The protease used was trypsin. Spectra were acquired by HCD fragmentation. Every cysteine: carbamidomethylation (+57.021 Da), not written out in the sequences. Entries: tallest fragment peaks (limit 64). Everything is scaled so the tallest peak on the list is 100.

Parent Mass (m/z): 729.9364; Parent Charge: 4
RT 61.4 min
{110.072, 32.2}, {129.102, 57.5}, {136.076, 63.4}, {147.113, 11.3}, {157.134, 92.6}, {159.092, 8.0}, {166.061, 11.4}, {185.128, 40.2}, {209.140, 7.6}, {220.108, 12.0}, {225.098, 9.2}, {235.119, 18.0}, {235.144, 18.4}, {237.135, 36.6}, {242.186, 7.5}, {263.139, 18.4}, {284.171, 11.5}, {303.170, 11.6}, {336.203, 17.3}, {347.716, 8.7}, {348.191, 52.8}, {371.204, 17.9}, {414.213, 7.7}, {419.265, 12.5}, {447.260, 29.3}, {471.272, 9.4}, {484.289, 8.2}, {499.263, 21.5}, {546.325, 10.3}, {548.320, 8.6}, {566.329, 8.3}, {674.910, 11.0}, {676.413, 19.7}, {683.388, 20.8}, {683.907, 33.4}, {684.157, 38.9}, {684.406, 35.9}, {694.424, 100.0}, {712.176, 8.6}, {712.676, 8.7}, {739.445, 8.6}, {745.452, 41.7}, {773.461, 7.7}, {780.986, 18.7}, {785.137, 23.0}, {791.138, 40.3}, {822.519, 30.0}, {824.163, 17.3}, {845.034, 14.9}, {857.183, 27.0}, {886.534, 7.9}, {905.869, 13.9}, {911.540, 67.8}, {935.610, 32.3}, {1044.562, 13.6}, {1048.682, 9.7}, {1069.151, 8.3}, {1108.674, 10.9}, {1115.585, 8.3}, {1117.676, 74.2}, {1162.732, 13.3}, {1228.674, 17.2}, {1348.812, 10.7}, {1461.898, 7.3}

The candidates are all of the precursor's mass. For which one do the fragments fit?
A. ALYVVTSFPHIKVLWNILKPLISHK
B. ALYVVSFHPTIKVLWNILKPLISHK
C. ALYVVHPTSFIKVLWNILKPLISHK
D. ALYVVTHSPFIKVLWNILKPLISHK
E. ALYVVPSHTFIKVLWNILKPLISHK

The answer is ALYVVHPTSFIKVLWNILKPLISHK, option C. Matched ions (b and y): 25 for A, 26 for B, 29 for C, 25 for D and 25 for E.

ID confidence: very strong, 99%
Identified fragments: 147.113: y1, 284.171: y2, 371.204: y3, 484.289: y4, 694.424: y6, 347.716: y6(2+), 822.519: y7, 935.610: y8, 1048.682: y9, 1162.732: y10, 1348.812: y11, 674.910: y11(2+), 1461.898: y12, 780.986: y13(2+), 845.034: y14(2+), 1069.151: y18(2+), 1117.676: y19(2+), 745.452: y19(3+), 791.138: y20(3+), 824.163: y21(3+), 857.183: y22(3+), 911.540: y23(3+), 683.907: y23(4+), 712.176: y24(4+), 185.128: b2, 348.191: b3, 447.260: b4, 546.325: b5, 683.388: b6, 1115.585: b10, 1228.674: b11, 129.102: y1-18, 676.413: y6-18, 1108.674: y19-18(2+), 157.134: a2, 419.265: a4, 209.140: int(VH-28), 225.098: int(SH), 235.119: int(HP), 235.144: int(YV-28), 237.135: int(VH), 242.186: int(IK), 263.139: int(YV), 336.203: int(VVH), 414.213: int(LWN), 499.263: int(YVVH), 548.320: int(PLISH), 110.072: H immonium, 136.076: Y immonium, 159.092: W immonium, 684.157: y23(4+) isotope, 684.406: y23(4+) 2nd isotope